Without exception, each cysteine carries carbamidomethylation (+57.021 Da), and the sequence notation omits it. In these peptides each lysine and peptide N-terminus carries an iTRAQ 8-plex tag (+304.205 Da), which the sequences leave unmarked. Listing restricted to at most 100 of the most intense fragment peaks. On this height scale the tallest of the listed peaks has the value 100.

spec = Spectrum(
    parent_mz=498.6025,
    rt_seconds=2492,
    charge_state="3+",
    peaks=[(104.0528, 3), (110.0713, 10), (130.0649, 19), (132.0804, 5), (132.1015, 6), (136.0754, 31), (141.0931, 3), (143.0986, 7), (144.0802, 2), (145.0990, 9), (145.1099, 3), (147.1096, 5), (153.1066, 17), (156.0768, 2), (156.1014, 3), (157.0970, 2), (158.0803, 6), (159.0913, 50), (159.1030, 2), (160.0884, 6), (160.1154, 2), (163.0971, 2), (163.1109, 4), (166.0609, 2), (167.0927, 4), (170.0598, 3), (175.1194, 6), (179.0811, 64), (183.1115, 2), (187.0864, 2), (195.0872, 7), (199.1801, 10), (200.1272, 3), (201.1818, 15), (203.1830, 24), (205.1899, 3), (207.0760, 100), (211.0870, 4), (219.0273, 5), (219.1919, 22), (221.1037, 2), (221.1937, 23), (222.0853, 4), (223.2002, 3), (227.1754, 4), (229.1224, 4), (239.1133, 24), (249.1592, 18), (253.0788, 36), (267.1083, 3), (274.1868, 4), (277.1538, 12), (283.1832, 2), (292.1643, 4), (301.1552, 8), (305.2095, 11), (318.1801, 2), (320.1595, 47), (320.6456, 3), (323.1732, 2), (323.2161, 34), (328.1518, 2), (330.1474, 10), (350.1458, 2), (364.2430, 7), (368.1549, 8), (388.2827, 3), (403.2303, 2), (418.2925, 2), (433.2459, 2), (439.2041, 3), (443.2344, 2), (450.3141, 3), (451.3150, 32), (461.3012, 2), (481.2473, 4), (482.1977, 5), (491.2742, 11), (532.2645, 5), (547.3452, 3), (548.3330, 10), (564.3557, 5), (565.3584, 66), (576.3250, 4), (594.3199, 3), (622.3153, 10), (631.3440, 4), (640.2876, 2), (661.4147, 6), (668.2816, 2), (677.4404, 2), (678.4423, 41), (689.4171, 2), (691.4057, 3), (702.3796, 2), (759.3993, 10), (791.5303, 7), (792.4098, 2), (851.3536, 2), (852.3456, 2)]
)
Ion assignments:
* 175.1194 = y1 +R
* 274.1868 = y2 +V
* 403.2303 = y3 +E
* 532.2645 = y4 +E
* 631.3440 = y5 +V
* 702.3796 = y6 +A
* 759.3993 = y7 +G
* 491.2742 = b2 +GE
* 622.3153 = b3 +M
* 792.4098 = b5 +LG
* 594.3199 = a3
* 104.0528 = imm M
* 305.2095 = whole tag
Best hit: GEMLGAVEEVR
Estimated confidence: 0.90
Modified residues: only the fixed ones
Elemental formula: C56[13C]7H108N17[15N]O21S
Calculated monoisotopic mass: 1492.7862 Da
Error: -0.4 ppm
Cleavages seen: 9 of 10
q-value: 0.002
Observed mass: 1492.786 Da
Order not shown by the fragments: G1-E2

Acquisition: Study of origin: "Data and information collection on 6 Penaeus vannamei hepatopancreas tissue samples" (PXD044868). organism=Penaeus vannamei. Sample conditions: material: hepatopancreas; treatment: white spot syndrome virus infection; time: 12 h post infection. Cleavage enzyme: trypsin. Acquired on Q Exactive HF.